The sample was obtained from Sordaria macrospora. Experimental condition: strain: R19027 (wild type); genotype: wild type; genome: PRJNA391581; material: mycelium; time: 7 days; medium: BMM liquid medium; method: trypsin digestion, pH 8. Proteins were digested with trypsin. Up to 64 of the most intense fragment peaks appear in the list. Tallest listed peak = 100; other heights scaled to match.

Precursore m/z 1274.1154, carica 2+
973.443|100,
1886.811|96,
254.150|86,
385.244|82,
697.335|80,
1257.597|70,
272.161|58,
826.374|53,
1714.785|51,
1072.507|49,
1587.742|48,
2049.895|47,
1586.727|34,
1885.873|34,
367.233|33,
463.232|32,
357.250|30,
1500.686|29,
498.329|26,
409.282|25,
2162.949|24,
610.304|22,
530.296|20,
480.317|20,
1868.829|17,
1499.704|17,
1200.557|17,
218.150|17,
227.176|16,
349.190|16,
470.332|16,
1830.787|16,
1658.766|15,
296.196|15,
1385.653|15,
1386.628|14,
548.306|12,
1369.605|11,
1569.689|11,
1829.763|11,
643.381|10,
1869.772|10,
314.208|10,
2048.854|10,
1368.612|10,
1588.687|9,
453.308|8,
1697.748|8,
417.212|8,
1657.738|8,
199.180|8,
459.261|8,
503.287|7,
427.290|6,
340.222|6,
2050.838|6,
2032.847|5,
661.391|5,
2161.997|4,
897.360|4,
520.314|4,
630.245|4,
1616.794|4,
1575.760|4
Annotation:
199.180  II-CO internal
218.150  y2+
227.176  II internal
254.150  b3-H2O+
272.161  b3+
296.196  SII-H2O internal
314.208  SII internal
349.190  y3+
357.250  a4+
367.233  b4-H2O+
385.244  b4+
427.290  SIIL internal
463.232  y4+
470.332  a5+
480.317  b5-H2O+
498.329  b5+
610.304  y5+
643.381  b6-H2O+
661.391  b6+
697.335  y6+
826.374  y7+
973.443  y8+
1072.507  y9+
1200.557  y10+
1257.597  y11+
1368.612  y12-NH3+
1369.605  y12-NH3+ 13C
1385.653  y12+
1499.704  y13+
1569.689  y14-NH3+
1586.727  y14+
1587.742  y14+ 13C
1697.748  y16-NH3+
1714.785  y16+
1868.829  y18-H2O+
1886.811  y18+
2032.847  y19-NH3+
2049.895  y19+
Peptide matches:
1) ASIILYGDGASNQGQVFESFNMAK (confidence 99%)
Theoretical neutral mass: 2546.2111 Da
Bond coverage: 18 of 23
From protein: Pyruvate dehydrogenase E1 component subunit alpha, mitochondrial (SMACR_05316, A0A8S8ZWJ1)
Stretches of unproven order: A1-I3, G7-D8, G9-A10, A23-K24